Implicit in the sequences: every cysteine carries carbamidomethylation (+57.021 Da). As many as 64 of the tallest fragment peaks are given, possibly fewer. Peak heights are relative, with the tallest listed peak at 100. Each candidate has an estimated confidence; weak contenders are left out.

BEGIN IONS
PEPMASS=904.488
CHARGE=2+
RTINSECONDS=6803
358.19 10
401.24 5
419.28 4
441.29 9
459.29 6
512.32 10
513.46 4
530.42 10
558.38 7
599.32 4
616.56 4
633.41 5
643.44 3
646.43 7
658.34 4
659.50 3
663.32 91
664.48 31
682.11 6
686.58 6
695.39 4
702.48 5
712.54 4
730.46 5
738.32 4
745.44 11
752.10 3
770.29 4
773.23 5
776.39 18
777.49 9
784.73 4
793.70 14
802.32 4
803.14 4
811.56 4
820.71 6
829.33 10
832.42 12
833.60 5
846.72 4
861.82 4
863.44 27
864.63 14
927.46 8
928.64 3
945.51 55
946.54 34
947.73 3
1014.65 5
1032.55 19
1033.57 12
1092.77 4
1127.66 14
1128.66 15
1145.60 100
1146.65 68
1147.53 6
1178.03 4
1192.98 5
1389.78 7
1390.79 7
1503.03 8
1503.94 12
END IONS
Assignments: 419.28 -> y4+; 663.32 -> y6+; 776.39 -> y7+; 863.44 -> y8+; 401.24 -> b4+; 832.42 -> b8+; 945.51 -> b9+; 1032.55 -> b10+; 1145.60 -> b11+; 1390.79 -> y13-NH3+; 599.32 -> b6-NH3+; 927.46 -> b9-H2O+; 1014.65 -> b10-H2O+; 1127.66 -> b11-H2O+; 1128.66 -> b11-NH3+; 664.48 -> y6+ iso1; 777.49 -> y7+ iso1; 833.60 -> b8+ iso1; 864.63 -> y8+ iso1; 928.64 -> b9-H2O+ iso1; 946.54 -> b9+ iso1; 1033.57 -> b10+ iso1; 1146.65 -> b11+ iso1
Top candidate: LSSLSKTDISLPFITAD 0.99
Formula: C81H134N18O28; Monoisotopic mass: 1806.9615 Da; Share of listed intensity explained: 70%; Bond coverage: 6 of 16; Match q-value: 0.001; Measured neutral mass: 1806.961 Da; Termini: one end was not made by the enzyme; Residues the ladder does not order: L1-L4, S5-D8, P12-F13, I14-D17

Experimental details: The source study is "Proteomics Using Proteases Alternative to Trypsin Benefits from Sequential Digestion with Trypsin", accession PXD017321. The sample derives from Schizosaccharomyces pombe OY26. Sample conditions: strain: oy26; material: whole cell lysate; extract: in-gel digest with GluC. Proteins were digested with Glu-C. Acquisition details: instrument LTQ Orbitrap Elite, fragmentation CID. MS2 resolution: low (0.5 m/z tolerance).